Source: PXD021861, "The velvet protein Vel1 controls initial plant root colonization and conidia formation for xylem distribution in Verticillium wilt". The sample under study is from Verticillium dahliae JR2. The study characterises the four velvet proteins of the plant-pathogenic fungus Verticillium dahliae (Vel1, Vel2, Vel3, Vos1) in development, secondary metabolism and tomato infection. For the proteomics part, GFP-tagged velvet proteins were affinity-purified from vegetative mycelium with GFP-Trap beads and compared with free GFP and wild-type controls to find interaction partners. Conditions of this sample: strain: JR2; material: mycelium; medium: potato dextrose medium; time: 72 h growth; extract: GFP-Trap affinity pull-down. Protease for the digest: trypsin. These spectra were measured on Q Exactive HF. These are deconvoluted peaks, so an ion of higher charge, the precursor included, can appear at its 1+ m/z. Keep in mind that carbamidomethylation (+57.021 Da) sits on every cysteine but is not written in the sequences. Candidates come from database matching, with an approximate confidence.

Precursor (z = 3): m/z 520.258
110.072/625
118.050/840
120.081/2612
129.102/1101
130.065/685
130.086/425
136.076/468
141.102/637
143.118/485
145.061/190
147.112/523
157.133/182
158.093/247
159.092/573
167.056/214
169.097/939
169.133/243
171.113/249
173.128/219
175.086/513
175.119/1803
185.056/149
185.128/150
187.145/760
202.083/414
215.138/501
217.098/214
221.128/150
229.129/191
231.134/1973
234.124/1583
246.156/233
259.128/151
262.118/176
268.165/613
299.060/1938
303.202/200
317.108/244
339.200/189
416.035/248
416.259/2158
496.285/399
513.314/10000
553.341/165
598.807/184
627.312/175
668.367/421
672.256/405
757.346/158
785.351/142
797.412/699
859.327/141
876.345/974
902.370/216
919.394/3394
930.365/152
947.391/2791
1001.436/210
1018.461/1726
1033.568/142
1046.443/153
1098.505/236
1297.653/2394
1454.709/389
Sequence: NFTTGEFGAVPAVAR plus a sodium ion in place of a proton (+21.982 Da), site not determined - 90%
Protein match: Aconitate hydratase, mitochondrial (BJF96_g9031, A0AA44WB10)
Position in protein: 635-649
Neutral mass: 1557.752 Da
Annotation:
* 175.119 = y1
* 246.156 = y2
* 416.259 = y4
* 513.314 = y5
* 598.807 = y12++
* 1297.653 = y13
* 262.118 = b2
* 672.256 = b6
* 876.345 = b8
* 947.391 = b9
* 1046.443 = b10
* 158.093 = y1-NH3
* 229.129 = y2-NH3
* 496.285 = y5-NH3
* 859.327 = b8-NH3
* 930.365 = b9-NH3
* 234.124 = a2
* 919.394 = a9
* 1018.461 = a10
* 141.102 = internal PA-CO
* 143.118 = internal AV-CO
* 169.097 = internal PA
* 171.113 = internal AV
* 268.165 = internal AVP
* 339.200 = internal AVPA
* 120.081 = F immonium